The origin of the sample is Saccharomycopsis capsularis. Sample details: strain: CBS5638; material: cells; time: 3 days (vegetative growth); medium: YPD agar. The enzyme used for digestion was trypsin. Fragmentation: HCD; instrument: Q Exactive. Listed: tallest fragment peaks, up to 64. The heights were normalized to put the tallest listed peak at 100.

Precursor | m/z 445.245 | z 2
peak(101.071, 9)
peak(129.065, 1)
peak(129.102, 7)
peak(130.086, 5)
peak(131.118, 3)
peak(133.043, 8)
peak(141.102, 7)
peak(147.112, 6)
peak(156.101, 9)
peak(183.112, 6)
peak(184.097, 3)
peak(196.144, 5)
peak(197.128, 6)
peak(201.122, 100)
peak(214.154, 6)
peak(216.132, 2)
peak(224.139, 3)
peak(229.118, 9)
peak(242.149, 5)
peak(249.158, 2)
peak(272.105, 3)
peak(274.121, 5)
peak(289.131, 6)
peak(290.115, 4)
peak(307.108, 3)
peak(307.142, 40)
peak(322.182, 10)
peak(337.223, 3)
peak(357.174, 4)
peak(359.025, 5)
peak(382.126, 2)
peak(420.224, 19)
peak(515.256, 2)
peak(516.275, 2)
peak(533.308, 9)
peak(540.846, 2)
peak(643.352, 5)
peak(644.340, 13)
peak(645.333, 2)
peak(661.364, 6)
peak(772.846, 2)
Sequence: DIQIIC(cam)K
Confidence: 0.99
Not ruled out: n/a
PTMs: carbamidomethylation on C6 | Formula: C38H68N10O12S | Share of listed intensity explained: 75% | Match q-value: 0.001 | From protein: Pyruvate kinase (DASC09_000290, A0AAV5QDD5) | Location: 239-245 | Precursor neutral mass: 888.475 Da | Order not shown by the fragments: D1-I2
Identified fragments: 101.071: imm. Q; 129.102: y1-H2O; 130.086: y1-NH3; 133.043: imm. C(cam); 147.112: y1; 201.122: a2; 214.154: internal IQ-CO; 229.118: b2; 242.149: internal IQ; 274.121: internal IC(cam); 289.131: y2-H2O; 290.115: y2-NH3; 307.142: y2; 357.174: b3; 420.224: y3; 516.275: y4-NH3; 533.308: y4; 644.340: y5-NH3; 661.364: y5